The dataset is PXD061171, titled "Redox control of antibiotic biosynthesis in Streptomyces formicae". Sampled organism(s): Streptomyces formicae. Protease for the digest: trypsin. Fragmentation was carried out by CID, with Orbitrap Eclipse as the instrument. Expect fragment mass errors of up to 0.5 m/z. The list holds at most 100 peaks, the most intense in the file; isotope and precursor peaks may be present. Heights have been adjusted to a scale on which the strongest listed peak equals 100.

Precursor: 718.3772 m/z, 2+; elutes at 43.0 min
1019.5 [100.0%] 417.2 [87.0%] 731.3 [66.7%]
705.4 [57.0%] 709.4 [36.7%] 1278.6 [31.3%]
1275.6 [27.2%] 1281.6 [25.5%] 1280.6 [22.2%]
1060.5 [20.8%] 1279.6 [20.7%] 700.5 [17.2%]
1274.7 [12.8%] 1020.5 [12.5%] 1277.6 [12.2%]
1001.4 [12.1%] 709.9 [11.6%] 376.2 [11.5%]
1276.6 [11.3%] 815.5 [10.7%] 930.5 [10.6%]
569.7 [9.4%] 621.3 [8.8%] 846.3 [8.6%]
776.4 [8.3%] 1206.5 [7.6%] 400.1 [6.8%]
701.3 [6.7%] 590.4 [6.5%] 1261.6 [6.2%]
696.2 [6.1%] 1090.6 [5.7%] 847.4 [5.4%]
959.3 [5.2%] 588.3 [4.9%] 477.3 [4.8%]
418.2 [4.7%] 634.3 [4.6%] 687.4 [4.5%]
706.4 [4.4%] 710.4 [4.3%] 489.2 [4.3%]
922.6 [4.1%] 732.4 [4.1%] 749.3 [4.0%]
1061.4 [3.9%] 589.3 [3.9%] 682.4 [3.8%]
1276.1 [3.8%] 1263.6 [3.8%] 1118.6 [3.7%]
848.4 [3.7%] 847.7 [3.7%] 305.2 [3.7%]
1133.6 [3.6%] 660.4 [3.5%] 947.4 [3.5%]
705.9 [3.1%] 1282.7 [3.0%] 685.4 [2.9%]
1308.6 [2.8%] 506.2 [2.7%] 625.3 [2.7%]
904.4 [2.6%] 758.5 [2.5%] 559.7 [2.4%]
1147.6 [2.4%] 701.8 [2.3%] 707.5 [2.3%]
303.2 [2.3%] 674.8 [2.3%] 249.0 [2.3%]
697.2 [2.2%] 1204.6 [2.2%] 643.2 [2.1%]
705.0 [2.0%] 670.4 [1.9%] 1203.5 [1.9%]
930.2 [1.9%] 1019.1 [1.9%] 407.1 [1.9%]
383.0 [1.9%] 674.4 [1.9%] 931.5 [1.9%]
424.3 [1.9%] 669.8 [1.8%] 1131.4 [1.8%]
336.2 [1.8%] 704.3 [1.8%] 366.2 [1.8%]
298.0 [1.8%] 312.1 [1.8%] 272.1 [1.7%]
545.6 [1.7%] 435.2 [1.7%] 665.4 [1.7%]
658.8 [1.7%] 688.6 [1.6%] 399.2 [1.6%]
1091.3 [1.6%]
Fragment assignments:
y4	417.2
y8	731.3
y9 +D	846.3
y11 +TL	1060.5
b1 +(+304.21)-A	376.2
b2 +T	477.3
b3 +L	590.4
b4 +D	705.4
b5 +A	776.4
b7 +AG	904.4
b8 +D	1019.5
b9 +A	1090.6
b10 +G	1147.6
b11 +N	1261.6
y4-NH3	400.1
y7-NH3	643.2
b4-H2O	687.4
b5-H2O	758.5
b8-H2O	1001.4
parent-H2O++	709.4
y4 iso1	418.2
y8 iso1	732.4
b8 iso1	1020.5
y11 iso1	1061.4
Rank 1: (+304.21)-ATLDAAGDAGNR (prob. 99%)
Molecular formula: C52[13C]7H99N17[15N]2O22; Matched intensity: 54%; Backbone bonds with an ion: 10 of 11; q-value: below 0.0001; Taxon: Streptomyces formicae; Precursor neutral mass: 1434.740 Da; Order not shown by the fragments: A6-G7